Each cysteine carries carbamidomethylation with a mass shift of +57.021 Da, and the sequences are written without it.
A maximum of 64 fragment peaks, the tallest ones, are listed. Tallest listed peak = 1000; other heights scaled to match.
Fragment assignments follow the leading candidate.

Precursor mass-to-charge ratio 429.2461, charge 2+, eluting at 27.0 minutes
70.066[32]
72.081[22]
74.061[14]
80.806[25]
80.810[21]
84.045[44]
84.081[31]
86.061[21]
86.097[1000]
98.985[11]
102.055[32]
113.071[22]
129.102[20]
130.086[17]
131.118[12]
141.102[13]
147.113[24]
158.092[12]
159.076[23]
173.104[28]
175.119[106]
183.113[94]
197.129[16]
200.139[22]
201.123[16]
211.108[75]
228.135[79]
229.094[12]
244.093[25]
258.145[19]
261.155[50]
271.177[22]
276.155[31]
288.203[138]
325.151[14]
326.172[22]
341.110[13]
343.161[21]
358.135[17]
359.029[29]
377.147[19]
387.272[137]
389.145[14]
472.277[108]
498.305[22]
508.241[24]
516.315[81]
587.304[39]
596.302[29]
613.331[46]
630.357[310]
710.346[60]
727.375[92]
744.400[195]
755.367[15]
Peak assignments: immonium V (72.081), immonium E-H2O (84.045), immonium L/I (86.097), immonium E (102.055), y1-NH3 (158.092), y1 (175.119), a2 (200.139), b2-NH3 (211.108), b2 (228.135), int NN (229.094), int NE (244.093), y2-NH3 (271.177), y2 (288.203), b3-NH3 (325.151), int NEV (343.161), int NNE (358.135), y3 (387.272), y4-H2O (498.305), y4 (516.315), y5-NH3 (613.331), y5 (630.357), y6-NH3 (727.375), y6 (744.400)
Proposed peptides:
1. LNNEVLR | near certain, 99%
Chemical formula: C36H64N12O12
Mass error: +1.1 ppm
Explained intensity: 73%
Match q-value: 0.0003
Residues whose order the peaks leave open: none

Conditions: The origin of the sample is Schistosoma mansoni. Sample conditions: material: esophageal fragment; time: adult, 45 days after mouse infection. Proteolysis was carried out with trypsin.